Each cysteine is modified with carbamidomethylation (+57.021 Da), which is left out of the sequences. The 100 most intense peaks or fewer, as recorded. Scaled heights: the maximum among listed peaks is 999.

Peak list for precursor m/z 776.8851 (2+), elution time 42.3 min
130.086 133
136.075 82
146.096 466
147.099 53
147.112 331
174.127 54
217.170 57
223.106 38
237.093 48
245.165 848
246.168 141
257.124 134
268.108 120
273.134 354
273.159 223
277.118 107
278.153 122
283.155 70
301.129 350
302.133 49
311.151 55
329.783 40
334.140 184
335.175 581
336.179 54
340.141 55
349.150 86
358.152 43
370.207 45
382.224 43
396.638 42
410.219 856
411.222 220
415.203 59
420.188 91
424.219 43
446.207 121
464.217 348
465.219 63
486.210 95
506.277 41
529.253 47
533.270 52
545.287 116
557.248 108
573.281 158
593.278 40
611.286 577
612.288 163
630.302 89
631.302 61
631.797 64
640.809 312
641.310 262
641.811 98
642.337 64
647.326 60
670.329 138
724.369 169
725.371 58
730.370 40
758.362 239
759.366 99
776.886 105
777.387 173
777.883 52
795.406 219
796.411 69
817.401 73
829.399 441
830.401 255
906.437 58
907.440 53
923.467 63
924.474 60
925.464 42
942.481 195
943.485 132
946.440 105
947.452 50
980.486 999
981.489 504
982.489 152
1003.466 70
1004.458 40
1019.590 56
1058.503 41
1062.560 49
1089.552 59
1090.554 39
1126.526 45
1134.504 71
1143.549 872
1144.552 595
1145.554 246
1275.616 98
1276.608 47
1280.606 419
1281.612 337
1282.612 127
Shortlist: {"[Delta:H(2)C(2)]-VFHYGQAIFEGMK": "probable"}
Modified residues: an acetaldehyde adduct on the N-terminus | Calculated monoisotopic mass: 1551.7544 Da | Precursor error: +0.8 ppm | Share of listed intensity explained: 87% | Bond coverage: 11 of 12 | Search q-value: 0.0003 | Protein match: Branched-chain-amino-acid aminotransferase (Fjoh_4770, A5FAK5) | Organism: Flavobacterium johnsoniae | Order taken from the database: V1-F2
Peak identities:
130.086	y1-NH3+
136.075	immonium Y
147.112	y1+
245.165	a2+
246.168	a2+ M+1
257.124	int. GQA
273.134	int. HY-CO
273.159	b2+
277.118	int. FE
278.153	y2+
301.129	int. HY
302.133	int. HY M+1
334.140	int. FEG
335.175	y3+
336.179	y3+ M+1
349.150	int. YGQ
358.152	int. HYG
370.207	int. GQAI
382.224	a3+
410.219	b3+
411.222	b3+ M+1
415.203	b7++
420.188	int. YGQA
446.207	y4-H2O+
464.217	y4+
465.219	y4+ M+1
486.210	int. HYGQ
545.287	a4+
573.281	b4+
593.278	y5-H2O+
611.286	y5+
612.288	y5+ M+1
630.302	b5+
631.302	b5+ M+1
631.797	y11-H2O++
640.809	y11++
641.310	y11++ M+1
641.811	y11++ M+2
724.369	y6+
725.371	y6+ M+1
730.370	a6+
758.362	b6+
759.366	b6+ M+1
776.886	precursor++
777.387	precursor++ M+1
777.883	precursor++ M+2
795.406	y7+
796.411	y7+ M+1
829.399	b7+
830.401	b7+ M+1
906.437	y8-NH3+
907.440	y8-NH3+ M+1
923.467	y8+
924.474	y8+ M+1
925.464	b8-NH3+
942.481	b8+
943.485	b8+ M+1
980.486	y9+
981.489	y9+ M+1
982.489	y9+ M+2
1089.552	b9+
1090.554	b9+ M+1
1126.526	y10-NH3+
1143.549	y10+
1144.552	y10+ M+1
1145.554	y10+ M+2
1275.616	b11+
1280.606	y11+
1281.612	y11+ M+1
1282.612	y11+ M+2

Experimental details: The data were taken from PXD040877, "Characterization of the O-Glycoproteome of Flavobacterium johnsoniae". Organism: Flavobacterium johnsoniae UW101. Recorded for this sample: strain: UW101; extract: SDS-PAGE gel bands, trypsin digest. Digested with trypsin. These spectra were measured on Orbitrap Fusion Lumos.